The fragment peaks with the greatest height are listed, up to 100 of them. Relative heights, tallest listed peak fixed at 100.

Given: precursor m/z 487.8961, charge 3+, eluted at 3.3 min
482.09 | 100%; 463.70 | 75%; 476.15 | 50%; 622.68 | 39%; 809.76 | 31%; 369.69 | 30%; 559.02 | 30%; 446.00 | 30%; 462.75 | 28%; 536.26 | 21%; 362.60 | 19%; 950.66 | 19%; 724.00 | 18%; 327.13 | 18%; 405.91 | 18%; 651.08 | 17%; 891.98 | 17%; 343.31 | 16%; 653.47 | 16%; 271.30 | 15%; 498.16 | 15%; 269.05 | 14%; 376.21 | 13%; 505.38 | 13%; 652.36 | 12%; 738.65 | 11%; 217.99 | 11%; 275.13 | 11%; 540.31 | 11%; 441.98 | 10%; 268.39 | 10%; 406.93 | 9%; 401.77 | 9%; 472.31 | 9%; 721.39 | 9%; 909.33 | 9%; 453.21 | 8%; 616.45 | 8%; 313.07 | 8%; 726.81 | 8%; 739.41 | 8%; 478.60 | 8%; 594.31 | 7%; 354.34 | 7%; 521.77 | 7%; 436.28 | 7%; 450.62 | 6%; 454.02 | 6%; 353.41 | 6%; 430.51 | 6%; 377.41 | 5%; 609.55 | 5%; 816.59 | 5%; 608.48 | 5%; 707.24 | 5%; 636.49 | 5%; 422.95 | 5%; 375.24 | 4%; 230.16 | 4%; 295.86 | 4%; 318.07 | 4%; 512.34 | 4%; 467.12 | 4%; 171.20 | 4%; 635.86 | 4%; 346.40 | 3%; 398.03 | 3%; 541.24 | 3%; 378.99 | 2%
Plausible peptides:
* C[Carbamidomethyl]GGAGHIASDC[Carbamidomethyl]K[TMT6plex] - 0.99
Precursor error: -2.6 ppm
Matched intensity: 43%
Backbone bonds with an ion: 8 of 11
From protein: Splicing factor 1 (SF1, Q15637)
Position in protein: 282-293
Stretches of unproven order: C1-G2, G5-H6, S9-D10
Interpreted peaks: y1 +K[TMT6plex] = 376.21; y2 +C[Carbamidomethyl] = 536.26; y4++ +SD = 369.69; y8++ = 559.02; y9++ +A = 594.31; y10++ +G = 622.68; b2 +C[Carbamidomethyl]G = 217.99; b3 +G = 275.13; b6 +AGH = 540.31; b7++ +I = 327.13; b8++ +A = 362.60; b10++ +SD = 463.70; y4-NH3 = 721.39; y3 or y11++ = 651.08; precursor-H2O+++ = 482.09; b6 iso1 = 541.24

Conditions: Source organism: Homo sapiens. The study evaluates how the choice of heating temperatures affects the sensitivity of the proteome integral solubility alteration (PISA) thermal shift assay. Human cell line lysate was treated with a ligand (here 10 mM NAD) or control, heated at selected temperatures (52 and 54 °C), and the soluble fractions were compared by TMT-based quantitative proteomics. Proteolytic enzyme: trypsin. Which instrument and fragmentation? Orbitrap Fusion and CID. Low-resolution MS/MS; allow 0.5 m/z on fragment masses.